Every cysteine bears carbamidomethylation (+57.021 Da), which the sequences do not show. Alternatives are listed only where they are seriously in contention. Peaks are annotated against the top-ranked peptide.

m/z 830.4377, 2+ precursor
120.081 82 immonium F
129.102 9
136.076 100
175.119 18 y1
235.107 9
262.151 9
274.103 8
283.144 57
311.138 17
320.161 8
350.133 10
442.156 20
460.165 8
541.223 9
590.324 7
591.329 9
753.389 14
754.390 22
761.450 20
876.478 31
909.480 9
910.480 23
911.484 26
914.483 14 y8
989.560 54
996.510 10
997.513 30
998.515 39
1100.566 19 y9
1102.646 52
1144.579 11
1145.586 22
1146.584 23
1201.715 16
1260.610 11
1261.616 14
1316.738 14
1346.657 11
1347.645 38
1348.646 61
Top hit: GFIEIWGMHSLLTR - uncertain, 60%
Precursor neutral mass: 1658.861 Da

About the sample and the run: Experimental condition: organism: Metallosphaera javensis and Candidatus Micrarchaeota ARM-1; material: whole cells; treatment: co-culture with symbiont ARM-1. Protein cleavage by trypsin. Fragment spectra were generated by HCD and measured on Orbitrap Exploris 480.